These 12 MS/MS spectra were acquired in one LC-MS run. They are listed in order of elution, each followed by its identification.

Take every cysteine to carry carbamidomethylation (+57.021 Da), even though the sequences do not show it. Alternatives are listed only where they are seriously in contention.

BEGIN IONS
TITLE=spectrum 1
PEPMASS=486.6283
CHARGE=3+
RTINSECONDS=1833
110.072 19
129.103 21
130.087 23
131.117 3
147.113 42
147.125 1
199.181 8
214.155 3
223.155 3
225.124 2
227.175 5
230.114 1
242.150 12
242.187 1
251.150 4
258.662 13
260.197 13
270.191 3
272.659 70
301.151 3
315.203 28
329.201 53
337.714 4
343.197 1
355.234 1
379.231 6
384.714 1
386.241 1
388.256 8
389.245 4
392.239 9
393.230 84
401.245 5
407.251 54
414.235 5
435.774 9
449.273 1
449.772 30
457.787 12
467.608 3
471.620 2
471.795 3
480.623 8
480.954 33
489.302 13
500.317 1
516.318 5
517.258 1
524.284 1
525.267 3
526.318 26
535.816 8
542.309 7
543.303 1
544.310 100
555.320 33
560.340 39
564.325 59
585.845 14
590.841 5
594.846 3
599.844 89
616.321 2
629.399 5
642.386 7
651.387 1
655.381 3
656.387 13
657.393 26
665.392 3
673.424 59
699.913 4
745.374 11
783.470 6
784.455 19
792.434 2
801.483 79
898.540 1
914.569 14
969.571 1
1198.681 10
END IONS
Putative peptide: RLHHIQIATGAIK
Confidence: 99%
Intensity explained: 90%
Bond coverage: 12 of 12
Protein: BMP/retinoic acid-inducible neural-specific protein 2 (BRINP2, Q9C0B6)
Ion assignments:
ion	m/z
y1+	147.113
y2+	260.197
y4+	388.256
y5+	489.302
y6+	560.340
y7+	673.424
y8+	801.483
y8++	401.245
y9+	914.569
y9++	457.787
y10++	526.318
y11++	594.846
y12++	651.387
b2+	270.191
b3+	407.251
b4+	544.310
b4++	272.659
b5+	657.393
b5++	329.201
b6++	393.230
b7+	898.540
b7++	449.772
b8+	969.571
b9++	535.816
b10++	564.325
b11+	1198.681
b11++	599.844
b12++	656.387
y1-H2O+	129.103
y1-NH3+	130.087
y2-H2O+	242.187
y8-H2O+	783.470
y8-NH3+	784.455
y8-H2O++	392.239
y9-NH3++	449.273
y11-H2O++	585.845
y12-H2O++	642.386
b3-H2O+	389.245
b6-NH3++	384.714
b10-H2O++	555.320
b11-H2O++	590.841
a4+	516.318
a5+	629.399
precursor-H2O+++	480.623
precursor-NH3+++	480.954
internal IQ-CO	214.155
internal LH-CO	223.155
internal ATG	230.114
internal IQ	242.150
internal LH	251.150
internal ATGA	301.151
internal IATG	343.197
internal IQI	355.234
internal QIAT	414.235
immonium H	110.072

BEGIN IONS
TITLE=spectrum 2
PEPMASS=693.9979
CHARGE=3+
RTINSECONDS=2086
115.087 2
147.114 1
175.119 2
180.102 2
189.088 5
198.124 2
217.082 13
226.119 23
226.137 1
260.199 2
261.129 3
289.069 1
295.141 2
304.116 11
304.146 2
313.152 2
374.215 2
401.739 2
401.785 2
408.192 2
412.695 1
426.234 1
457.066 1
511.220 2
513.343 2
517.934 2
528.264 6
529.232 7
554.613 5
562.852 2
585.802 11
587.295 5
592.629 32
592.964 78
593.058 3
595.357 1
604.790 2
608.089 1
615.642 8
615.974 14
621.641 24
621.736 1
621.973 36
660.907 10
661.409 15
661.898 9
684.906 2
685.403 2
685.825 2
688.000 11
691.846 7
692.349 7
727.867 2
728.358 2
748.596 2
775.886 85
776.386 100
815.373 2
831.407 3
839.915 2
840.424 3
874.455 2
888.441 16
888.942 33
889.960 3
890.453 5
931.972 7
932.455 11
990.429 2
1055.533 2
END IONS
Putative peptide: SESPQPAPDWGSQRPFHR as its M+1 isotope
Confidence: 90%
Intensity explained: 74%
Bond coverage: 7 of 17
Protein: HCLS1-associated protein X-1 (HAX1, O00165)
Ion assignments:
ion	m/z
y1+	175.119
y9++	585.802
y11++	691.846
y13++	775.886
y14++	839.915
y15++	888.441
y15+++	592.629
y16++	931.972
y16+++	621.641
b2+	217.082
b3+	304.116
b5+	529.232
y14-NH3++	831.407
b5-H2O+	511.220
a2+	189.088
precursor-NH3+++	688.000
internal SPQ-H2O	295.141
internal SPQ	313.152
y15+++ 13C	592.964
y16+++ 13C	621.973
y11++ 13C	692.349
y13++ 13C	776.386
y14++ 13C	840.424
y15++ 13C	888.942

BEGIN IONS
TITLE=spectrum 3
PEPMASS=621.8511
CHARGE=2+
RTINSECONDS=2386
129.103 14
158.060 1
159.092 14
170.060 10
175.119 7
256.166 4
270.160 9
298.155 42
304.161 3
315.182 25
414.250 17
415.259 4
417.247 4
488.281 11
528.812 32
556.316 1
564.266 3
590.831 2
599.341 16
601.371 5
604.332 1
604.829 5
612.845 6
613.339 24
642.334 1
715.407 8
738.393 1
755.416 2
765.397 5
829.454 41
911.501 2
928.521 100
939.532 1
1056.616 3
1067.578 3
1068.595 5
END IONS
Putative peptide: WKVNNLALER
Confidence: 99%
Intensity explained: 82%
Bond coverage: 9 of 9
Protein: BMP/retinoic acid-inducible neural-specific protein 2 (BRINP2, Q9C0B6)
Ion assignments:
ion	m/z
y1+	175.119
y2+	304.161
y3+	417.247
y4+	488.281
y5+	601.371
y6+	715.407
y7+	829.454
y8+	928.521
y9+	1056.616
y9++	528.812
b2+	315.182
b3+	414.250
b5+	642.334
b6+	755.416
b8+	939.532
b9+	1068.595
y8-NH3+	911.501
b2-NH3+	298.155
b6-NH3+	738.393
precursor-H2O++	612.845
precursor-NH3++	613.339
immonium W	159.092

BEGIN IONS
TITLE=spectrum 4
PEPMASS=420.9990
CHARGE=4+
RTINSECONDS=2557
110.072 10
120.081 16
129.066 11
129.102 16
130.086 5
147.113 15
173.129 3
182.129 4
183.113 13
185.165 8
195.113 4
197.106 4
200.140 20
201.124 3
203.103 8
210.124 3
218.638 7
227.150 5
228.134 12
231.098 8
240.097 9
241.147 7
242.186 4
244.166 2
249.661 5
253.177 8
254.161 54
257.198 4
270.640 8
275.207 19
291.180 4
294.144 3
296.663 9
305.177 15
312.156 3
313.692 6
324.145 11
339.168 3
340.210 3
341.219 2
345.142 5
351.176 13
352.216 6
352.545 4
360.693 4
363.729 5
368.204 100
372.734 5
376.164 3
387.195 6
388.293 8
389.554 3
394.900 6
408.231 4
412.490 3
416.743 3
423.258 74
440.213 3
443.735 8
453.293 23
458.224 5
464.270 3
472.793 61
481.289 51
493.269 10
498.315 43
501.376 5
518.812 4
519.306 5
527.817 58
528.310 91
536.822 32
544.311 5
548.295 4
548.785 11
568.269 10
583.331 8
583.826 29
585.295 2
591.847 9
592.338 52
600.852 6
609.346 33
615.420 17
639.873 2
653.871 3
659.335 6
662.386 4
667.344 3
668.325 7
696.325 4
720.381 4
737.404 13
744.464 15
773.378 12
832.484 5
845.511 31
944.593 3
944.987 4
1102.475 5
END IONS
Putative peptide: RPNLQQVTENLIKK
Confidence: 99%
Intensity explained: 72%
Bond coverage: 12 of 13
Protein: BMP/retinoic acid-inducible neural-specific protein 2 (BRINP2, Q9C0B6)
Ion assignments:
ion	m/z
y1+	147.113
y2+	275.207
y3+	388.293
y4+	501.376
y5+	615.420
y6+	744.464
y6++	372.734
y7+	845.511
y7++	423.258
y8++	472.793
y9++	536.822
y10++	600.852
b2+	254.161
b3+	368.204
b4+	481.289
b4++	241.147
b5+	609.346
b5++	305.177
b6+	737.404
y1-H2O+	129.102
y1-NH3+	130.086
y2-H2O+	257.198
y6-H2O++	363.729
y9-H2O++	527.817
y9-NH3++	528.310
y10-H2O++	591.847
y10-NH3++	592.338
b3-NH3+	351.176
b5-NH3++	296.663
b6-NH3+	720.381
b6-NH3++	360.693
a3+	340.210
a4+	453.293
precursor-NH3++++	416.743
internal VT-CO	173.129
internal VT-H2O	183.113
internal NL-CO	200.140
internal VT	201.124
internal TE-CO	203.103
internal NL	228.134
internal TE	231.098
internal IK	242.186
internal NLI	341.219
internal TEN	345.142
internal QVTE	458.224

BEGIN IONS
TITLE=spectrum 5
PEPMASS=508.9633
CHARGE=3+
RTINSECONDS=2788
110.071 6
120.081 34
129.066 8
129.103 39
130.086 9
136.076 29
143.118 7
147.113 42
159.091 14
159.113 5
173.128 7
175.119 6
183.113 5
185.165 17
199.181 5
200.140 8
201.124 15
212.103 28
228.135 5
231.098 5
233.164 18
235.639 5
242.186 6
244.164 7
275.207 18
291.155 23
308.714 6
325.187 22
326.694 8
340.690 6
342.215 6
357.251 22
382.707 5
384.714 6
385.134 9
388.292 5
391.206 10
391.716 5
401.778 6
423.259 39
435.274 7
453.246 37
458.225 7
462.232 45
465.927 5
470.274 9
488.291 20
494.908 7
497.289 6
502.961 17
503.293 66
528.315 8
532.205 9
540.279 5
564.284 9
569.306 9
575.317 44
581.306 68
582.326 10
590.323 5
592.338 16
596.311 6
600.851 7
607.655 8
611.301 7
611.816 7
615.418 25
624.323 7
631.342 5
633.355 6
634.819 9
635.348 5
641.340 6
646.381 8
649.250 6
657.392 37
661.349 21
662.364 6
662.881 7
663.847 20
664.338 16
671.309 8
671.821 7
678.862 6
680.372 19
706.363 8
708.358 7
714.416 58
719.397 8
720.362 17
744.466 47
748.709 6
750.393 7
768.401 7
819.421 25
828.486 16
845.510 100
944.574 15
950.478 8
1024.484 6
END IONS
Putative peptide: PNLQQVTENLIKK
Confidence: 99%
Intensity explained: 53%
Bond coverage: 11 of 12
Protein: BMP/retinoic acid-inducible neural-specific protein 2 (BRINP2, Q9C0B6)
Ion assignments:
ion	m/z
y1+	147.113
y2+	275.207
y3+	388.292
y5+	615.418
y6+	744.466
y7+	845.510
y7++	423.259
y8+	944.574
y10++	600.851
y11++	657.392
y12++	714.416
b2+	212.103
b3+	325.187
b4+	453.246
b5+	581.306
b6+	680.372
y1-H2O+	129.103
y1-NH3+	130.086
y7-NH3+	828.486
y10-NH3++	592.338
b5-NH3+	564.284
b6-H2O+	662.364
precursor-H2O+++	502.961
precursor-NH3+++	503.293
internal VT-CO	173.128
internal VT-H2O	183.113
internal NL-CO	200.140
internal VT	201.124
internal NL	228.135
internal TE	231.098
internal IK	242.186
internal QVTE	458.225

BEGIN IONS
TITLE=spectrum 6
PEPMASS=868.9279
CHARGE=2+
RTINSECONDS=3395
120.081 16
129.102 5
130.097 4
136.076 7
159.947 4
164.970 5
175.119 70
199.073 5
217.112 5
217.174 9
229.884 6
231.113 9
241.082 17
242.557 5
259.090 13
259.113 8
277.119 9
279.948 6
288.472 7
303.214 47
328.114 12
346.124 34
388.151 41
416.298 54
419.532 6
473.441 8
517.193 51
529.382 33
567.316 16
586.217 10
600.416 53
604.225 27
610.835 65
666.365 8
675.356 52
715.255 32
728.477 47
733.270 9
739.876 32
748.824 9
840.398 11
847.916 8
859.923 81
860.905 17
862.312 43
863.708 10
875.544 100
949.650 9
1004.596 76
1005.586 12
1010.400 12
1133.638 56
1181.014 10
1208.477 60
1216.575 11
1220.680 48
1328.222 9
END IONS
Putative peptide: [Gln->pyro-Glu]-QFEESEEFQALLKR
Confidence: 99%
Intensity explained: 80%
Bond coverage: 12 of 13
Protein: BMP/retinoic acid-inducible neural-specific protein 2 (BRINP2, Q9C0B6)
Ion assignments:
ion	m/z
y1+	175.119
y2+	303.214
y3+	416.298
y4+	529.382
y5+	600.416
y6+	728.477
y7+	875.544
y8+	1004.596
y9+	1133.638
y9++	567.316
y10++	610.835
y11++	675.356
y12++	739.876
b3+	388.151
b4+	517.193
b5+	604.225
b6+	733.270
b7+	862.312
b10+	1208.477
b5-H2O+	586.217
b6-H2O+	715.255
a2+	231.113
precursor-H2O++	859.923
internal FE	277.119
internal EES-H2O	328.114
internal EES	346.124
immonium F	120.081

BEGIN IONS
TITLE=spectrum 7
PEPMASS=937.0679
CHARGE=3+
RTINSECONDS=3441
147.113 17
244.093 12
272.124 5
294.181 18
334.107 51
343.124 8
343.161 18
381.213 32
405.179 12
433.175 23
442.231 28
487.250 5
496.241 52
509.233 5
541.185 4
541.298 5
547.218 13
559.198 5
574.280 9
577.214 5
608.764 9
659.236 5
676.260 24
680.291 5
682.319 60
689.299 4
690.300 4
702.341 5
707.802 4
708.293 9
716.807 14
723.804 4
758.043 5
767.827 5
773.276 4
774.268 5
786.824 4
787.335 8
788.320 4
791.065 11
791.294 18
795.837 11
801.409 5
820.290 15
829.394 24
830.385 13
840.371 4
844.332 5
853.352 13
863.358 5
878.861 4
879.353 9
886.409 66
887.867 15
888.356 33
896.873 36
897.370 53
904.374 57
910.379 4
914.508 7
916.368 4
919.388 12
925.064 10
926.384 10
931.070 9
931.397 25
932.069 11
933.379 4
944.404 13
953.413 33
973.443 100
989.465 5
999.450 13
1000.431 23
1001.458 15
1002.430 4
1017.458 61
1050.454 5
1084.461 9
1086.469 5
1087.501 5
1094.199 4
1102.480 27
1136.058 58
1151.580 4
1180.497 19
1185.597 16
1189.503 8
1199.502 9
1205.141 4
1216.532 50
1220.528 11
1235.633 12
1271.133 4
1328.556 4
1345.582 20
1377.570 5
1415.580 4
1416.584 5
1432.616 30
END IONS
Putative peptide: ADM[Oxidation]VNEDLLSDGTSENESGFWDSFK
Confidence: 99%
Intensity explained: 75%
Bond coverage: 21 of 24
Protein: UDP-glucose:glycoprotein glucosyltransferase 1 (UGGT1, Q9NYU2)
Ion assignments:
ion	m/z
y1+	147.113
y2+	294.181
y3+	381.213
y4+	496.241
y5+	682.319
y6+	829.394
y7+	886.409
y8+	973.443
y9+	1102.480
y10+	1216.532
y10++	608.764
y11+	1345.582
y12+	1432.616
y12++	716.807
y14++	795.837
y15++	853.352
y16++	896.873
y17++	953.413
b3+	334.107
b4+	433.175
b5+	547.218
b6+	676.260
b7+	791.294
b8+	904.374
b9+	1017.458
b13+	1377.570
y9-H2O+	1084.461
y10-NH3+	1199.502
y11-NH3+	1328.556
y12-NH3+	1415.580
y12-H2O++	707.802
y12-NH3++	708.293
y14-H2O++	786.824
y14-NH3++	787.335
y16-H2O++	887.867
y16-NH3++	888.356
y17-H2O++	944.404
y21-NH3++	1180.497
b6-NH3+	659.236
b7-H2O+	773.276
b7-NH3+	774.268
b8-CH4SO+	840.371
b9-H2O+	999.450
b9-NH3+	1000.431
b10-H2O+	1086.469
a4+	405.179
a9+	989.465
precursor-H2O+++	931.070
precursor-NH3+++	931.397
internal NE	244.093
internal VNE	343.161
y16++ 13C	897.370
y12-NH3+ 13C	1416.584

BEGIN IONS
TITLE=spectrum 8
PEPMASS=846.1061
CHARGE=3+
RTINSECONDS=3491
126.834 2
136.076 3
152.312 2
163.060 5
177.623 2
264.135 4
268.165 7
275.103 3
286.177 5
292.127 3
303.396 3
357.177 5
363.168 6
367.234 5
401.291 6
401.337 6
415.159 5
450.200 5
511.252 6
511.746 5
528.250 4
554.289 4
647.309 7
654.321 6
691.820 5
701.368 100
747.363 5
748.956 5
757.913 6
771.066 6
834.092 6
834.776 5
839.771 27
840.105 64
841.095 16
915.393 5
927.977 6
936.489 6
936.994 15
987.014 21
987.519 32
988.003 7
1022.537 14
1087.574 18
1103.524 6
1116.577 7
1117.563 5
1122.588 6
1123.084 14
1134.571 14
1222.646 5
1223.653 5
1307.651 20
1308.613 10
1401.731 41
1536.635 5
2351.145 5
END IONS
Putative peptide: QYASLTGTQALPPLFSLGYHQSR as its M+1 isotope
Confidence: 90%
Intensity explained: 64%
Bond coverage: 9 of 22
Protein: Neutral alpha-glucosidase AB (GANAB, Q14697)
Ion assignments:
ion	m/z
y4++	264.135
y6+	747.363
y12+	1401.731
y12++	701.368
y13++	757.913
y17++	936.489
y18++	987.014
y21++	1122.588
b2+	292.127
b3+	363.168
b4+	450.200
b11+	1134.571
y17-NH3++	927.977
b2-NH3+	275.103
b6-NH3+	647.309
b11-H2O+	1116.577
b11-NH3+	1117.563
precursor-H2O+++	839.771
precursor-NH3+++	840.105
immonium Y	136.076
y17++ 13C	936.994
y18++ 13C	987.519
y21++ 13C	1123.084

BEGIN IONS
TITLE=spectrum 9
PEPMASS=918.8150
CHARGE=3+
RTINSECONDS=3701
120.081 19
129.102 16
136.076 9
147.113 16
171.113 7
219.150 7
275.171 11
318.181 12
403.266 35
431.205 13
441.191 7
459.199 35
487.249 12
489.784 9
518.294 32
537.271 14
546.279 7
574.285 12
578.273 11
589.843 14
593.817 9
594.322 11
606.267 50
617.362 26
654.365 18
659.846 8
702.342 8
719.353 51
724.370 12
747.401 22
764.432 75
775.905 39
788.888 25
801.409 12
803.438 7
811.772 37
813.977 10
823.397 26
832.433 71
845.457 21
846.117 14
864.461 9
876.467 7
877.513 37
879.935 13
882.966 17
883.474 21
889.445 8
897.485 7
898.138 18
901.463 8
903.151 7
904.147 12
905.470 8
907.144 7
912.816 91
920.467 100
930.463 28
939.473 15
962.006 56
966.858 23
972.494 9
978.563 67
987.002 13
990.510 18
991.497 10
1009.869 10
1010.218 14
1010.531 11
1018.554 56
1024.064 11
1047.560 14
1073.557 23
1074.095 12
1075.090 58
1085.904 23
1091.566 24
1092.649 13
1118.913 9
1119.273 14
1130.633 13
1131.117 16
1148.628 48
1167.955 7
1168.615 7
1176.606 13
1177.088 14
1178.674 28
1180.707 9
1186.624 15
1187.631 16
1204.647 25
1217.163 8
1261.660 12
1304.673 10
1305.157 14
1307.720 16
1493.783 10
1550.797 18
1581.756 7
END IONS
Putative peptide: YGTHFLLSATLGGEESLTIFVDKQK
Confidence: 99%
Intensity explained: 74%
Bond coverage: 22 of 24
Protein: BMP/retinoic acid-inducible neural-specific protein 2 (BRINP2, Q9C0B6)
Ion assignments:
ion	m/z
y1+	147.113
y2+	275.171
y3+	403.266
y4+	518.294
y5+	617.362
y6+	764.432
y7+	877.513
y8+	978.563
y8++	489.784
y10+	1178.674
y10++	589.843
y11+	1307.720
y11++	654.365
y13+	1493.783
y13++	747.401
y14+	1550.797
y14++	775.905
y16++	882.966
y18++	962.006
y19++	1018.554
y20++	1075.090
y21++	1148.628
y22++	1217.163
y22+++	811.772
y23+++	845.457
y24+++	864.461
b4+	459.199
b5+	606.267
b6+	719.353
b7+	832.433
b9+	990.510
b10+	1091.566
b10++	546.279
b11+	1204.647
b12+	1261.660
b13++	659.846
b14++	724.370
b15++	788.888
b18++	939.473
b22++	1176.606
b24++	1304.673
y1-H2O+	129.102
b4-H2O+	441.191
b8-H2O+	901.463
b9-H2O+	972.494
b10-H2O++	537.271
b11-H2O+	1186.624
b11-H2O++	593.817
b16-H2O++	823.397
b17-H2O++	879.935
b18-H2O++	930.463
b19-H2O++	987.002
a4+	431.205
a5+	578.273
precursor-H2O+++	912.816
internal LG	171.113
immonium F	120.081
immonium Y	136.076
b11-H2O++ 13C	594.322
y16++ 13C	883.474
b11-H2O+ 13C	1187.631

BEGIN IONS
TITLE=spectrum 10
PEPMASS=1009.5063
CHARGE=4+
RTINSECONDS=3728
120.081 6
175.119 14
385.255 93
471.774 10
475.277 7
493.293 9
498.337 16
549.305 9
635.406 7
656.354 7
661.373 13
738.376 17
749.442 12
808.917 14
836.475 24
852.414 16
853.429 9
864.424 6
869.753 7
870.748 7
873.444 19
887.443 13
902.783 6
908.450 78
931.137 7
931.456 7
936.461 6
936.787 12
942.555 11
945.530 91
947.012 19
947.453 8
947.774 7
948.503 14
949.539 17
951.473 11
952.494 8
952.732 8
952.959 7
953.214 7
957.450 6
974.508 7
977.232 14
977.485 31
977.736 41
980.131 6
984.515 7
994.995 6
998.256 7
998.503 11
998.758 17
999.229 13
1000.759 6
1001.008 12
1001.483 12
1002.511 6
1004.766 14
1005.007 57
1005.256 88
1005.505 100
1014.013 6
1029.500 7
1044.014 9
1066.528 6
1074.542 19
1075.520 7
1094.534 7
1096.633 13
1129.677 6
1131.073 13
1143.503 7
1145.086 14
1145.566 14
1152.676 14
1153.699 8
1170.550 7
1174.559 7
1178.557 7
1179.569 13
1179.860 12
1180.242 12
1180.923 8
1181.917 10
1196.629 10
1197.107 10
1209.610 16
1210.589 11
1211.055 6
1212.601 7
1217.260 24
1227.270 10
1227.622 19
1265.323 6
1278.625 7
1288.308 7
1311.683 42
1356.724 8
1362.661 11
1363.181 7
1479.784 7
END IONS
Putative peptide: KNLHNMVFIVDPAHETTAELMNTAEMFLSNHIPLR as its M+1 isotope
Confidence: 85%
Other possibilities: KNLHNMVFIVDPAHETTAELMN[Deamidated]TAEMFLSNHIPLR, 5%
Either deamidation, or the instrument picked a heavier isotope.
Intensity explained: 64%
Bond coverage: 25 of 34
Protein: UDP-glucose:glycoprotein glucosyltransferase 1 (UGGT1, Q9NYU2)
Ion assignments (top candidate):
ion	m/z
y1+	175.119
y3+	385.255
y4+	498.337
y5+	635.406
y6+	749.442
y7+	836.475
y8+	949.539
y8++	475.277
y9+	1096.633
y11+	1356.724
y15++	887.443
y18++	1044.014
y19++	1094.534
y20++	1145.086
y21++	1209.610
y22+++	852.414
y24+++	908.450
y28+++	1066.528
y34++++	977.232
b4+	493.293
b6+	738.376
b8+	984.515
b9++	549.305
b11+	1311.683
b11++	656.354
b13+	1479.784
b14++	808.917
b15++	873.444
b17++	974.508
b19++	1074.542
b20++	1131.073
b23+++	869.753
b25+++	936.461
b26+++	980.131
b31+++	1179.569
b32+++	1217.260
b15-H2O++	864.424
b18-H2O++	1001.008
b18-NH3++	1001.483
precursor-H2O++++	1004.766
precursor-NH3++++	1005.007
immonium F	120.081
b25+++ 13C	936.787
y34++++ 13C	977.485
y34++++ 13C2	977.736
precursor-NH3++++ 13C	1005.256
precursor-NH3++++ 13C2	1005.505

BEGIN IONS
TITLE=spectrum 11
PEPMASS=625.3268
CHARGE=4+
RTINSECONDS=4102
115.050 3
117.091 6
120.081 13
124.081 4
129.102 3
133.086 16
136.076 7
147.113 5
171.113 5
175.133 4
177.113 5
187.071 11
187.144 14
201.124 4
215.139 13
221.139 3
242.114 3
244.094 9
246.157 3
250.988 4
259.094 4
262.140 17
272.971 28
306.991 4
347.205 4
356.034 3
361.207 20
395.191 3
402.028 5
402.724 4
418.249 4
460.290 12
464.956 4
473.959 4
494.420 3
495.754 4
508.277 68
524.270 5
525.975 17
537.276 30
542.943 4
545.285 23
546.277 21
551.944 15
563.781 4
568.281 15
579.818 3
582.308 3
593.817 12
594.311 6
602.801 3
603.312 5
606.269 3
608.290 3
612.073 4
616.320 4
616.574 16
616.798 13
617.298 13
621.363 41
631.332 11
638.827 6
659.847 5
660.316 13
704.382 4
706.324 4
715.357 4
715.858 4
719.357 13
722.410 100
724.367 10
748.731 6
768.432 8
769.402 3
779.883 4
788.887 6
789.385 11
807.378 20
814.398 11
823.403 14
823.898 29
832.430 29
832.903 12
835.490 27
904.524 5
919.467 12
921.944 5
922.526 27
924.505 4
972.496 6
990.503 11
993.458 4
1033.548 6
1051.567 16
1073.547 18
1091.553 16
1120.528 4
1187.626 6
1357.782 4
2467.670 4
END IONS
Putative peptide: YGTHFLLSATLGGEESLTIFVDK
Confidence: 99%
Intensity explained: 61%
Bond coverage: 17 of 22
Ion assignments:
ion	m/z
y1+	147.113
y2+	262.140
y3+	361.207
y4+	508.277
y5+	621.363
y6+	722.410
y7+	835.490
y7++	418.249
y8+	922.526
y9+	1051.567
y13++	704.382
b5+	606.269
b6+	719.357
b7+	832.430
b8+	919.467
b9+	990.503
b9++	495.754
b10+	1091.553
b10++	546.277
b12++	631.332
b13++	659.847
b14++	724.367
b15++	788.887
y1-H2O+	129.102
y8-H2O+	904.524
y9-H2O+	1033.548
y12-H2O++	638.827
b9-H2O+	972.496
b10-H2O+	1073.547
b10-H2O++	537.276
b11-H2O++	593.817
b14-H2O++	715.357
b15-H2O++	779.883
b16-H2O++	823.403
internal GG	115.050
internal LG	171.113
internal GE	187.071
internal TL-CO	187.144
internal LS	201.124
internal TL	215.139
internal GGE	244.094
internal EE	259.094
immonium F	120.081
immonium Y	136.076
b14-H2O++ 13C	715.858

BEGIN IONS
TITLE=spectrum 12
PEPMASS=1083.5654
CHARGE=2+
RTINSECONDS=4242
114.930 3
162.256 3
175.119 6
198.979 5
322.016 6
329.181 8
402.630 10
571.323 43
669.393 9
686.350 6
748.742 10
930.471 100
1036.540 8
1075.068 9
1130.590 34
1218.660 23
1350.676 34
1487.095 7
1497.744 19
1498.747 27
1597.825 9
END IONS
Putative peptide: INTLQVFGYSLPFDPDAIR
Confidence: 90%
Intensity explained: 86%
Bond coverage: 8 of 18
Protein: BMP/retinoic acid-inducible neural-specific protein 2 (BRINP2, Q9C0B6)
Ion assignments:
ion	m/z
y1+	175.119
y5+	571.323
y6+	686.350
y8+	930.471
y10+	1130.590
y12+	1350.676
y13+	1497.744
b3+	329.181
b6+	669.393
b9+	1036.540
b11-H2O+	1218.660
precursor-NH3++	1075.068
y13+ 13C	1498.747

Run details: The sample analysed here came from Homo sapiens. The enzyme used for digestion was trypsin. Fragmentation by HCD.